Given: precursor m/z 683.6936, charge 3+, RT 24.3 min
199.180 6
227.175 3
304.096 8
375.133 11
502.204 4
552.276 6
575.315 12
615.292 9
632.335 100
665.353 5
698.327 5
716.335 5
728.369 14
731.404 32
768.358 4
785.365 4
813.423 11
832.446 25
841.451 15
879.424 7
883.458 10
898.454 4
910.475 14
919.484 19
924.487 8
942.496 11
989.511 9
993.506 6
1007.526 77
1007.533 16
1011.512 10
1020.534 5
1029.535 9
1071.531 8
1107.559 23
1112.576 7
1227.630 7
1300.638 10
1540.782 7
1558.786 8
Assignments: 575.315 (y5) | 632.335 (y6) | 731.404 (y7) | 832.446 (y8) | 919.484 (y9) | 1020.534 (y10) | 1107.559 (y11) | 227.175 (b2) | 728.369 (b6) | 841.451 (b7) | 942.496 (b8) | 1029.535 (b9) | 924.487 (b8-H2O) | 1011.512 (b9-H2O) | 1112.576 (b10-H2O) | 1300.638 (b12-H2O) | 199.180 (a2) | 502.204 (internal-YSHN)
Interpretation: LIYSHNLTSTSTVGAEVTR 99%
Modifications: none
Calculated mass: 2048.0538 Da
Precursor mass error: +2.5 ppm
Explained intensity: 57%
Backbone bonds with an ion: 10 of 18
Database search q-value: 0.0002
Protein: Uncharacterized protein (CHLRE_05g241950v5, A8I528)
Position in protein: 187-205
Species: Chlamydomonas reinhardtii
Observed mass: 2048.059 Da
Residues the ladder does not order: Y3-N6, A15-R19

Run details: Sample species: Chlamydomonas reinhardtii. Conditions of this sample: material: cells, membrane-enriched pellet; treatment: UV-B; time: 16 h; medium: High Salt Medium. Digestion was done with trypsin. Recorded on Q Exactive HF.